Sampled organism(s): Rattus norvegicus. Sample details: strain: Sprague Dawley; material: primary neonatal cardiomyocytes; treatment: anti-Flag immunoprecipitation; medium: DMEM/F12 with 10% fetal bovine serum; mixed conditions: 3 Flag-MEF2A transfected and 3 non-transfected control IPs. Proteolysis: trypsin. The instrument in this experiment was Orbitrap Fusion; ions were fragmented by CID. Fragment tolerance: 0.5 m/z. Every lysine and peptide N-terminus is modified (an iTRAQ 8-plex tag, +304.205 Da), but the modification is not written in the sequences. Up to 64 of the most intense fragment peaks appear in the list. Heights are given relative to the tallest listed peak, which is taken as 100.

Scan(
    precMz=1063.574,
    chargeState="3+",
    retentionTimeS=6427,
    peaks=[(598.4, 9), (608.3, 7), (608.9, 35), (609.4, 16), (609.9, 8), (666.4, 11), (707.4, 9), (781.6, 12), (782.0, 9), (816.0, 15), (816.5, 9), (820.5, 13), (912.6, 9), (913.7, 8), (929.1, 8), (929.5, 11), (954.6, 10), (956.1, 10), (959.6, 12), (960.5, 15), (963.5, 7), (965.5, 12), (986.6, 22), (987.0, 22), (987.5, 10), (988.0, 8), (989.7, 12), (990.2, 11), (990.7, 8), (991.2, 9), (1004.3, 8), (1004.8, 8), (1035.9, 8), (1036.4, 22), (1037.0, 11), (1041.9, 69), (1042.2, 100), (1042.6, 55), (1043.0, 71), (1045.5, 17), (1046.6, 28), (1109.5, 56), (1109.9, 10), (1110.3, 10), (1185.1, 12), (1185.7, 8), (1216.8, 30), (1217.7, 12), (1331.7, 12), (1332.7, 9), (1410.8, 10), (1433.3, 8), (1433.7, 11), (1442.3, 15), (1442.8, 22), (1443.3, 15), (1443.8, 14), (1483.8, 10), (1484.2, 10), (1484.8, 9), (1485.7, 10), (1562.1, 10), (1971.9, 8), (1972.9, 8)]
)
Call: SVSELPIM[Oxidation]HQ[Deamidated]DWLN[Deamidated]GKEFK
Assignment confidence: 45%
Alternative assignments: SVSELPIM[Oxidation]HQDWLN[Deamidated]GKEFK via the M+1 peak (30%)
Neutral mass: 3187.700 Da
Fragment assignments for the leading candidate: 598.4 = y2; 1216.8 = y5; 608.9 = y5 2+; 1331.7 = y6; 666.4 = y6 2+; 1185.1 = y14 2+; 707.4 = b4; 820.5 = b5; 1972.9 = b14; 987.0 = b14 2+; 929.1 = y10-H2O 2+; 1217.7 = y5 M+1; 1332.7 = y6 M+1